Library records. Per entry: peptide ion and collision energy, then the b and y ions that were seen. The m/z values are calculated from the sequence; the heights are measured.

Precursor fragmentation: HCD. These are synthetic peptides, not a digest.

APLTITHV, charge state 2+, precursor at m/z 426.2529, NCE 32
118.086 0.05 "y1"
169.097 0.47 "b2"
255.145 0.83 "y2"
282.181 0.06 "b3"
356.193 0.63 "y3"
383.229 0.02 "b4"
390.734 0.57 "y7²⁺"
469.277 0.19 "y4"
570.325 1.00 "y5"
683.409 0.68 "y6"
734.420 0.01 "b7"
780.461 0.10 "y7"

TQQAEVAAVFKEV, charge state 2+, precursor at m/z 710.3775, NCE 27
230.114 1.00 "b2"
247.129 0.06 "y2"
358.172 0.30 "b3"
375.224 0.31 "y3"
429.209 0.19 "b4"
496.277 0.14 "y9²⁺"
522.292 0.43 "y4"
558.252 0.12 "b5"
587.317 0.05 "b11²⁺"
595.824 0.07 "y11²⁺"
621.361 0.17 "y5"
651.838 0.14 "b12²⁺"
657.320 0.09 "b6"
659.854 0.04 "y12²⁺"
692.398 0.21 "y6"
728.357 0.08 "b7"
763.435 0.30 "y7"
799.394 0.15 "b8"
862.503 0.20 "y8"
898.463 0.13 "b9"
991.546 0.22 "y9"
1045.531 0.06 "b10"
1062.583 0.34 "y10"
1173.626 0.14 "b11"
1190.642 0.51 "y11"
1302.669 0.02 "b12"

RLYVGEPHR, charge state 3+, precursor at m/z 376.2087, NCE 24
175.119 0.13 "y1"
205.119 0.59 "y3²⁺"
266.666 0.01 "b4²⁺"
270.192 0.09 "b2"
295.176 0.03 "b5²⁺"
298.151 0.03 "y5²⁺"
312.178 0.14 "y2"
409.231 1.00 "y3"
433.256 0.60 "b3"
485.759 0.01 "y8²⁺"
532.324 0.22 "b4"
538.273 0.06 "y4"
589.346 0.64 "b5"
595.295 0.31 "y5"
694.363 0.02 "y6"
718.388 0.29 "b6"

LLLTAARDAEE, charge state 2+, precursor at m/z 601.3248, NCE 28
148.060 0.74 "y1"
227.175 0.87 "b2"
277.103 0.09 "y2"
340.259 0.17 "b3"
441.307 0.07 "b4"
488.241 0.21 "y9²⁺"
527.798 0.12 "b10²⁺"
544.783 0.05 "y10²⁺"
619.268 0.05 "y5"
690.305 0.31 "y6"
761.342 0.45 "y7"
862.390 0.87 "y8"
925.547 0.17 "b9"
975.474 1.00 "y9"
1054.589 0.19 "b10"
1088.558 0.06 "y10"

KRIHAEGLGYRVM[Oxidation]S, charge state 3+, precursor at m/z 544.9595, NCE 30
106.050 0.07 "y1"
253.085 0.05 "y2"
268.177 0.21 "b4²⁺"
285.203 0.02 "b2"
303.695 0.46 "b5²⁺"
352.154 0.03 "y3"
364.673 0.03 "y6²⁺"
368.217 0.92 "b6²⁺"
396.727 0.51 "b7²⁺"
398.287 0.02 "b3"
421.215 0.04 "y7²⁺"
449.726 0.02 "y8²⁺"
453.269 1.00 "b8²⁺"
481.780 0.21 "b9²⁺"
508.255 0.07 "y4"
514.247 0.03 "y9²⁺"
535.346 0.25 "b4"
549.766 0.02 "y10²⁺"
563.312 0.05 "b10²⁺"
606.383 0.08 "b5"
618.296 0.02 "y11²⁺"
641.362 0.06 "b11²⁺"
671.318 0.16 "y5"
674.838 0.03 "y12²⁺"
690.897 0.03 "b12²⁺"
728.340 0.78 "y6"
735.426 0.07 "b6"
752.888 0.05 "y13²⁺"
764.414 0.05 "b13²⁺"
792.448 0.07 "b7"
841.424 0.09 "y7"
898.445 0.35 "y8"
905.532 0.01 "b8"
1027.488 0.09 "y9"
1098.525 0.04 "y10"

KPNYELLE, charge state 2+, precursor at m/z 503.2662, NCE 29
148.060 1.00 "y1"
226.155 0.06 "b2"
261.145 0.28 "y2"
316.656 0.03 "b5²⁺"
632.304 0.21 "b5"
745.388 0.89 "b6"
858.472 0.44 "b7"

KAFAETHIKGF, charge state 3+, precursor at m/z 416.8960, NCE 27
166.086 0.33 "y1"
200.139 0.04 "b2"
223.108 0.21 "y2"
301.176 0.26 "y5²⁺"
351.203 0.34 "y3"
351.700 0.49 "y6²⁺"
393.201 0.08 "b7²⁺"
418.245 0.05 "b4"
449.743 0.04 "b8²⁺"
451.740 0.40 "y8²⁺"
464.287 0.38 "y4"
513.790 0.04 "b9²⁺"
525.274 0.87 "y9²⁺"
542.301 0.07 "b10²⁺"
547.287 0.15 "b5"
560.793 1.00 "y10²⁺"
601.346 0.23 "y5"
702.393 0.19 "y6"
785.394 0.04 "b7"
831.436 0.23 "y7"
898.478 0.09 "b8"
902.473 0.52 "y8"

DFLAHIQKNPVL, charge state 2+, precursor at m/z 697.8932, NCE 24
231.170 0.01 "y2"
263.103 0.07 "b2"
328.223 0.31 "y3"
376.187 0.09 "b3"
442.266 0.05 "y4"
447.224 0.03 "b4"
474.785 0.08 "y8²⁺"
477.264 0.01 "b8²⁺"
510.303 0.07 "y9²⁺"
534.285 0.13 "b9²⁺"
566.846 0.04 "y10²⁺"
570.361 0.05 "y5"
582.812 0.32 "b10²⁺"
584.283 0.11 "b5"
632.346 0.85 "b11²⁺"
640.380 0.06 "y11²⁺"
697.367 1.00 "b6"
811.504 0.06 "y7"
825.425 0.12 "b7"
948.562 0.07 "y8"
953.520 0.09 "b8"
1019.600 0.03 "y9"
1067.563 0.15 "b9"

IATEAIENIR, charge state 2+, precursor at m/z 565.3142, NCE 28
175.119 0.08 "y1"
185.128 0.77 "b2"
286.176 0.21 "b3"
288.203 0.05 "y2"
322.690 0.01 "y5²⁺"
358.208 0.02 "y6²⁺"
402.246 0.19 "y3"
415.219 0.11 "b4"
422.730 0.03 "y7²⁺"
473.254 0.30 "y8²⁺"
486.256 0.12 "b5"
508.772 0.03 "y9²⁺"
531.289 0.61 "y4"
599.340 0.02 "b6"
644.373 0.63 "y5"
715.410 1.00 "y6"
844.452 0.37 "y7"
945.500 0.72 "y8"
955.509 0.01 "b9"
1016.537 0.29 "y9"

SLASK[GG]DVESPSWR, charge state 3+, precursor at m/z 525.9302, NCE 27
175.119 0.07 "y1"
201.123 0.58 "b2"
272.160 0.10 "b3"
273.145 0.30 "y4²⁺"
316.661 0.13 "y5²⁺"
358.682 0.02 "b6²⁺"
359.193 0.02 "b4"
361.198 0.04 "y2"
408.217 0.01 "b7²⁺"
448.230 0.14 "y3"
472.738 0.02 "b8²⁺"
545.283 0.87 "y4"
564.780 0.02 "b10²⁺"
601.330 0.03 "b5"
608.296 0.02 "b11²⁺"
609.299 0.27 "y9²⁺"
632.315 0.81 "y5"
652.815 0.33 "y10²⁺"
688.334 1.00 "y11²⁺"
716.357 0.11 "b6"
744.876 0.03 "y12²⁺"
761.358 0.58 "y6"
815.426 0.10 "b7"
860.426 0.17 "y7"
944.468 0.07 "b8"
975.453 0.31 "y8"
1031.500 0.03 "b9"

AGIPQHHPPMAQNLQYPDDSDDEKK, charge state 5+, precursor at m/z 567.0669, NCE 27
129.066 0.01 "b2"
147.113 0.04 "y1"
242.150 0.06 "b3"
275.208 0.05 "y2"
350.152 0.08 "y9³⁺"
361.172 0.02 "y6²⁺"
404.250 0.03 "y3"
404.507 0.03 "y10³⁺"
418.685 0.02 "y7²⁺"
422.545 0.04 "b12³⁺"
460.559 0.03 "b13³⁺"
476.199 0.04 "y8²⁺"
484.888 0.01 "y12³⁺"
498.254 0.03 "b14³⁺"
519.277 0.03 "y4"
524.725 0.76 "y9²⁺"
533.766 0.05 "b10²⁺"
569.285 0.16 "b11²⁺"
595.295 0.02 "b16³⁺"
606.257 0.42 "y10²⁺"
633.314 0.35 "b12²⁺"
634.304 0.12 "y5"
670.286 0.09 "y11²⁺"
690.336 1.00 "b13²⁺"
721.336 0.06 "y6"
726.828 0.02 "y12²⁺"
741.379 0.06 "b7"
746.878 0.19 "b14²⁺"
783.850 0.01 "y13²⁺"
810.907 0.11 "b15²⁺"
836.363 0.06 "y7"
892.438 0.01 "b16²⁺"
951.390 0.07 "y8"
1048.443 0.17 "y9"
1211.506 0.01 "y10"

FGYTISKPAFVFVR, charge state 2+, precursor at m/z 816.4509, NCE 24
175.119 0.05 "y1"
205.097 0.01 "b2"
368.160 0.05 "b3"
421.256 0.03 "y3"
469.208 0.13 "b4"
482.292 0.02 "y8²⁺"
520.324 0.02 "y4"
525.808 0.02 "y9²⁺"
582.292 0.10 "b5"
582.350 0.05 "y10²⁺"
632.874 0.21 "y11²⁺"
667.393 0.02 "y5"
669.324 0.07 "b6"
714.406 0.15 "y12²⁺"
729.395 0.01 "b13²⁺"
738.430 0.02 "y6"
742.917 0.10 "y13²⁺"
797.419 0.14 "b7"
835.482 1.00 "y7"
963.577 0.18 "y8"
965.509 0.01 "b9"
1050.609 0.61 "y9"
1112.578 0.03 "b10"
1163.693 0.13 "y10"
1211.646 0.03 "b11"
1264.741 0.05 "y11"
1358.714 0.01 "b12"
1457.783 0.02 "b13"

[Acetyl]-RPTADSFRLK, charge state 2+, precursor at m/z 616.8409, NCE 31
147.113 0.04 "y1"
199.119 1.00 "b1"
260.197 0.05 "y2"
468.257 0.02 "b4"
469.259 0.01 "y8²⁺"
487.246 0.43 "b8²⁺"
517.785 0.26 "y9²⁺"
543.788 0.11 "b9²⁺"
563.366 0.02 "y4"
583.283 0.63 "b5"
650.398 0.59 "y5"
670.315 0.06 "b6"
765.425 0.05 "y6"
817.384 0.03 "b7"
836.462 0.06 "y7"
937.510 0.06 "y8"
1034.563 0.66 "y9"